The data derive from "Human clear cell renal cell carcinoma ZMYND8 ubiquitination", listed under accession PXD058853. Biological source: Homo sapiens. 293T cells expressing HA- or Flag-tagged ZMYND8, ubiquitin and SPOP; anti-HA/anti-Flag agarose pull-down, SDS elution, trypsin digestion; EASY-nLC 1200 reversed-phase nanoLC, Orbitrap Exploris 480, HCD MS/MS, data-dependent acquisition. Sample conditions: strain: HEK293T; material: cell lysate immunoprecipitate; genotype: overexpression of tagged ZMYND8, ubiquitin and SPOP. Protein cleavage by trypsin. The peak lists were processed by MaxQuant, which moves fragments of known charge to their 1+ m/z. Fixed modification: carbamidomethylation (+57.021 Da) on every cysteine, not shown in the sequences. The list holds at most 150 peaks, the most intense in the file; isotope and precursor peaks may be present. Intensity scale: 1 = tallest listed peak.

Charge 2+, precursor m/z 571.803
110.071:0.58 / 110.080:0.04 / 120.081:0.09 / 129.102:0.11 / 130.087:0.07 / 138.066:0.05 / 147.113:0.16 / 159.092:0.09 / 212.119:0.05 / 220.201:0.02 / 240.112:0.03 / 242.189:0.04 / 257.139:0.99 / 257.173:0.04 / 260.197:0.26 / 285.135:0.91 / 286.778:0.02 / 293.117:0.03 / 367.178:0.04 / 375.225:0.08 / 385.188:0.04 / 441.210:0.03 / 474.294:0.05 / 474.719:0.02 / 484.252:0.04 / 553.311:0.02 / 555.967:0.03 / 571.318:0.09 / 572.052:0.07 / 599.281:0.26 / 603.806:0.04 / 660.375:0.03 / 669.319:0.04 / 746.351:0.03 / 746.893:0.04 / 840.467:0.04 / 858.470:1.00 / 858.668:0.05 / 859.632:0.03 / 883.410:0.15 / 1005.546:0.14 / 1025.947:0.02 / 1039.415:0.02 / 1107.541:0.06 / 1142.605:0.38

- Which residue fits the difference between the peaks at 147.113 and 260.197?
  Observed 113.084, residue mass 113.084, matched to leucine or isoleucine (L/I).

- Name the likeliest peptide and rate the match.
  1. HFPTWVDLK (high, 99%)

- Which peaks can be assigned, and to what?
  H immonium at 110.071 | F immonium at 120.081 | y1-H2O+ at 129.102 | y1-NH3+ at 130.087 | y1+ at 147.113 | W immonium at 159.092 | y2-H2O+ at 242.189 | a2+ at 257.139 | y2+ at 260.197 | b2+ at 285.135 | internal PTW-H2O at 367.178 | y3+ at 375.225 | internal PTW at 385.188 | y4+ at 474.294 | internal PTWVD at 599.281 | y5+ at 660.375 | b5+ at 669.319 | y7-H2O+ at 840.467 | y7+ at 858.470 | b7+ at 883.410 | y8+ at 1005.546 | precursor+ at 1142.605

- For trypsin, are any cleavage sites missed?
  None.

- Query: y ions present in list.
  y1, y2, y3, y4, y5, y7 and y8.

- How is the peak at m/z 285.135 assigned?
  It is b2+ at m/z 285.135: the first 2 residues (HF), charge 1+.